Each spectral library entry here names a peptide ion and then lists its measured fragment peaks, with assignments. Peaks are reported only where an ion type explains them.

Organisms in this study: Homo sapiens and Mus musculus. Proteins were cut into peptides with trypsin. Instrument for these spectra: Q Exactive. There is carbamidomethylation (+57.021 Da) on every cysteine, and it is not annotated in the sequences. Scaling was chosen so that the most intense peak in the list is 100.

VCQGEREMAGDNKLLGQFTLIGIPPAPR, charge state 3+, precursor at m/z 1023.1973
260.106	8	b2
272.171	7	y2
440.262	4	y4
520.289	8	y5-NH3
537.314	100	y5
650.397	7	y6
707.419	48	y7
729.807	5	b13-NH3^2+
730.324	7	b6
738.321	8	b13^2+
785.857	20	b14-H2O^2+
794.863	35	b14^2+
820.502	26	y8
851.404	22	b15^2+
859.373	6	b7
879.912	5	b16^2+
918.043	6	y17^2+
933.588	15	y9
935.435	3	b17-NH3^2+
943.947	5	b17^2+
990.402	13	b8
1017.524	19	parent-NH3^3+
1034.637	31	y10
1059.504	4	b19-NH3^2+
1061.449	19	b9
1116.042	5	b20-NH3^2+
1124.535	5	b20^2+
1125.046	10	b20^2+ isotope
1172.579	4	b21-NH3^2+
1181.716	28	y11
1201.092	3	b22-NH3^2+
1209.613	7	b22^2+
1233.498	26	b11
1257.630	5	b23-NH3^2+
1266.152	13	b23^2+
1309.767	14	y12
1347.534	15	b12
1366.786	59	y13
1475.638	7	b13
1479.867	35	y14
1588.711	5	b14
1592.959	11	y15
1701.806	4	b15
Match probability: 0.99